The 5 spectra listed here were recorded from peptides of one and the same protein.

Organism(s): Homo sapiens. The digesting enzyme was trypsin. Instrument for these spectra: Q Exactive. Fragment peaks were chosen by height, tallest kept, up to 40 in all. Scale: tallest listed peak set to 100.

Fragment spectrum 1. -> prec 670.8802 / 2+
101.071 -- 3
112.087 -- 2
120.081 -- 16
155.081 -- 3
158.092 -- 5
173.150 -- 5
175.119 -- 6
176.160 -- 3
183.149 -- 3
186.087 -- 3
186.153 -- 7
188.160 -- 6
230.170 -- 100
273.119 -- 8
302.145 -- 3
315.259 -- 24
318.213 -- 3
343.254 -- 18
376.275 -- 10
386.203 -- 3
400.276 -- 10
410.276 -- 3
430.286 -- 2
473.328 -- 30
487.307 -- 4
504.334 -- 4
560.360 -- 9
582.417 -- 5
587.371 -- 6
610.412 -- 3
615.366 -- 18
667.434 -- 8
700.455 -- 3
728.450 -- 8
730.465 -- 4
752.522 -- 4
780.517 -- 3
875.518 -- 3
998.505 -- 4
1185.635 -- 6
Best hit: (+229.16)-ISGQLFFSGR (0.99)
Marked peaks:
101.071 -- 3 = Q immonium
112.087 -- 2 = R-NH3 immonium
120.081 -- 16 = F immonium
155.081 -- 3 = none
158.092 -- 5 = y1-NH3
173.150 -- 5 = none
175.119 -- 6 = y1
176.160 -- 3 = none
183.149 -- 3 = none
186.087 -- 3 = none
186.153 -- 7 = none
188.160 -- 6 = none
230.170 -- 100 = whole tag
273.119 -- 8 = internal SGQ
302.145 -- 3 = y3-NH3
315.259 -- 24 = a1
318.213 -- 3 = none
343.254 -- 18 = b1
376.275 -- 10 = none
386.203 -- 3 = internal SGQL
400.276 -- 10 = none
410.276 -- 3 = none
430.286 -- 2 = b2
473.328 -- 30 = none
487.307 -- 4 = b3
504.334 -- 4 = none
560.360 -- 9 = none
582.417 -- 5 = none
587.371 -- 6 = a4
610.412 -- 3 = none
615.366 -- 18 = b4
667.434 -- 8 = none
700.455 -- 3 = a5
728.450 -- 8 = b5
730.465 -- 4 = none
752.522 -- 4 = none
780.517 -- 3 = none
875.518 -- 3 = b6
998.505 -- 4 = y9
1185.635 -- 6 = none

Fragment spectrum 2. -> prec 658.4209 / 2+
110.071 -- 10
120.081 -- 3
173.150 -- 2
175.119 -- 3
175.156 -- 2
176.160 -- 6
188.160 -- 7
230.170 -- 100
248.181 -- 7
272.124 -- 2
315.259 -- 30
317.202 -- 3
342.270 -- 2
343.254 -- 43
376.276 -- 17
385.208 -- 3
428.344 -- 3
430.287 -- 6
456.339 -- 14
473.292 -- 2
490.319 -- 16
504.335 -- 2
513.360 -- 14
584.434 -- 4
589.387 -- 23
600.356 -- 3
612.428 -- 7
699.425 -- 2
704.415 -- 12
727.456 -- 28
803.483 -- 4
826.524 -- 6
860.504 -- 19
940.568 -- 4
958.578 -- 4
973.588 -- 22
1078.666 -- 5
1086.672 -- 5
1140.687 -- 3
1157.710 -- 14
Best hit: (+229.16)-IIGVDVNK(+229.16) (0.99)
Marked peaks:
110.071 -- 10 = none
120.081 -- 3 = none
173.150 -- 2 = none
175.119 -- 3 = none
175.156 -- 2 = none
176.160 -- 6 = none
188.160 -- 7 = none
230.170 -- 100 = whole tag
248.181 -- 7 = none
272.124 -- 2 = internal GVD
315.259 -- 30 = a1
317.202 -- 3 = none
342.270 -- 2 = none
343.254 -- 43 = b1
376.276 -- 17 = y1
385.208 -- 3 = internal IGVD
428.344 -- 3 = a2
430.287 -- 6 = none
456.339 -- 14 = b2
473.292 -- 2 = y2-NH3
490.319 -- 16 = y2
504.335 -- 2 = none
513.360 -- 14 = b3
584.434 -- 4 = a4
589.387 -- 23 = y3
600.356 -- 3 = none
612.428 -- 7 = b4
699.425 -- 2 = none
704.415 -- 12 = y4
727.456 -- 28 = b5
803.483 -- 4 = y5
826.524 -- 6 = b6
860.504 -- 19 = y6
940.568 -- 4 = b7
958.578 -- 4 = none
973.588 -- 22 = y7
1078.666 -- 5 = none
1086.672 -- 5 = none
1140.687 -- 3 = none
1157.710 -- 14 = none

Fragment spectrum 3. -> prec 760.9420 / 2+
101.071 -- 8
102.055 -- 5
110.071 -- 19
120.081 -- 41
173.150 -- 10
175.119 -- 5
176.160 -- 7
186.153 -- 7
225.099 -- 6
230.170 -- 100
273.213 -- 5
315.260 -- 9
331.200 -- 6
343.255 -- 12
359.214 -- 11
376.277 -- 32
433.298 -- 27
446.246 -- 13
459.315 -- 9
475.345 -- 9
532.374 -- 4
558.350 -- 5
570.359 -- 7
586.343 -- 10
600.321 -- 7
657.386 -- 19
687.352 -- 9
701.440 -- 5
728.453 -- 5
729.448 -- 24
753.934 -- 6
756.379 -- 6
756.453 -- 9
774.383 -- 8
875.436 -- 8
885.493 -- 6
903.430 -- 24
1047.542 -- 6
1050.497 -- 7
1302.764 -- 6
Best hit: (+229.16)-INEAVELM(+15.99)K(+229.16) (0.99)
Marked peaks:
101.071 -- 8 = none
102.055 -- 5 = E immonium
110.071 -- 19 = none
120.081 -- 41 = none
173.150 -- 10 = none
175.119 -- 5 = none
176.160 -- 7 = none
186.153 -- 7 = none
225.099 -- 6 = none
230.170 -- 100 = whole tag
273.213 -- 5 = none
315.260 -- 9 = a1
331.200 -- 6 = none
343.255 -- 12 = b1
359.214 -- 11 = none
376.277 -- 32 = y1
433.298 -- 27 = none
446.246 -- 13 = none
459.315 -- 9 = y2-CH4SO
475.345 -- 9 = none
532.374 -- 4 = none
558.350 -- 5 = a3
570.359 -- 7 = none
586.343 -- 10 = b3
600.321 -- 7 = none
657.386 -- 19 = b4
687.352 -- 9 = none
701.440 -- 5 = y4-CH4SO
728.453 -- 5 = a5
729.448 -- 24 = none
753.934 -- 6 = none
756.379 -- 6 = none
756.453 -- 9 = b5
774.383 -- 8 = none
875.436 -- 8 = none
885.493 -- 6 = b6
903.430 -- 24 = none
1047.542 -- 6 = none
1050.497 -- 7 = none
1302.764 -- 6 = none

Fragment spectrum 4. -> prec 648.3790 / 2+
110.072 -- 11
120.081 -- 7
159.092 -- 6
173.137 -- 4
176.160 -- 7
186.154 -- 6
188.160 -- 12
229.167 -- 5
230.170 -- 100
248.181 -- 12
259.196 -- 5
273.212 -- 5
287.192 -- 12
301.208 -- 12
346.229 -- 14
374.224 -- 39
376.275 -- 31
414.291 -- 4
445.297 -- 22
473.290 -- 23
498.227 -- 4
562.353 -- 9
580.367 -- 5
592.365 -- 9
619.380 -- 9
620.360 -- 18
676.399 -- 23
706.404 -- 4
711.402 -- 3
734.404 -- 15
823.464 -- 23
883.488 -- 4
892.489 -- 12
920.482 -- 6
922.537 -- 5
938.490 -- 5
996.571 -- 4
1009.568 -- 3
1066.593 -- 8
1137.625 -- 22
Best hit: (+229.16)-GSVFGGWK(+229.16) (0.99)
Marked peaks:
110.072 -- 11 = none
120.081 -- 7 = F immonium
159.092 -- 6 = W immonium
173.137 -- 4 = none
176.160 -- 7 = none
186.154 -- 6 = none
188.160 -- 12 = none
229.167 -- 5 = none
230.170 -- 100 = whole tag
248.181 -- 12 = none
259.196 -- 5 = a1
273.212 -- 5 = none
287.192 -- 12 = b1
301.208 -- 12 = none
346.229 -- 14 = a2
374.224 -- 39 = b2
376.275 -- 31 = y1
414.291 -- 4 = none
445.297 -- 22 = a3
473.290 -- 23 = b3
498.227 -- 4 = none
562.353 -- 9 = y2
580.367 -- 5 = none
592.365 -- 9 = a4
619.380 -- 9 = y3
620.360 -- 18 = b4
676.399 -- 23 = y4
706.404 -- 4 = a6
711.402 -- 3 = none
734.404 -- 15 = b6
823.464 -- 23 = y5
883.488 -- 4 = none
892.489 -- 12 = a7
920.482 -- 6 = b7
922.537 -- 5 = y6
938.490 -- 5 = none
996.571 -- 4 = none
1009.568 -- 3 = y7
1066.593 -- 8 = none
1137.625 -- 22 = none

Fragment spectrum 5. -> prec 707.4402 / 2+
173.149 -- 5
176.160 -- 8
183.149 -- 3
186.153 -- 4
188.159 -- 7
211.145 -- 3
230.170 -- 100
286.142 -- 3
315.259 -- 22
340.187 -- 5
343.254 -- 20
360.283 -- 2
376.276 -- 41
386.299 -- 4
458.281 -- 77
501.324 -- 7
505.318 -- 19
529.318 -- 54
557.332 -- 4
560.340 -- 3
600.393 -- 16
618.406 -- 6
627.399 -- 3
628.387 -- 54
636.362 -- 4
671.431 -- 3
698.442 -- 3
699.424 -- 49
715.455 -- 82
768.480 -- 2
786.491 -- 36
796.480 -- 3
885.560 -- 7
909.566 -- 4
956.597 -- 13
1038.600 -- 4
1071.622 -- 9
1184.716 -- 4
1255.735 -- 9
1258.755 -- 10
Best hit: (+229.16)-IDAVAPLEK(+229.16) (0.99)
Marked peaks:
173.149 -- 5 = none
176.160 -- 8 = none
183.149 -- 3 = internal PL-CO
186.153 -- 4 = none
188.159 -- 7 = none
211.145 -- 3 = internal PL
230.170 -- 100 = whole tag
286.142 -- 3 = internal DAV
315.259 -- 22 = a1
340.187 -- 5 = internal PLE
343.254 -- 20 = b1
360.283 -- 2 = none
376.276 -- 41 = y1
386.299 -- 4 = none
458.281 -- 77 = b2
501.324 -- 7 = a3
505.318 -- 19 = y2
529.318 -- 54 = b3
557.332 -- 4 = none
560.340 -- 3 = none
600.393 -- 16 = y3-H2O
618.406 -- 6 = y3
627.399 -- 3 = none
628.387 -- 54 = b4
636.362 -- 4 = none
671.431 -- 3 = a5
698.442 -- 3 = none
699.424 -- 49 = b5
715.455 -- 82 = y4
768.480 -- 2 = y5-H2O
786.491 -- 36 = y5
796.480 -- 3 = b6
885.560 -- 7 = y6
909.566 -- 4 = b7
956.597 -- 13 = y7
1038.600 -- 4 = b8
1071.622 -- 9 = y8
1184.716 -- 4 = none
1255.735 -- 9 = none
1258.755 -- 10 = none

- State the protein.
  Alcohol dehydrogenase 6 (ADH6, P28332).

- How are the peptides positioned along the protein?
  IDAVAPLEK (161-169), IIGVDVNK (220-227), ISGQLFFSGR (304-313), GSVFGGWK (317-324), INEAVELMK (356-364).

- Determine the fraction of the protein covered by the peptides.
  12% of the protein: 44 of 368 residues.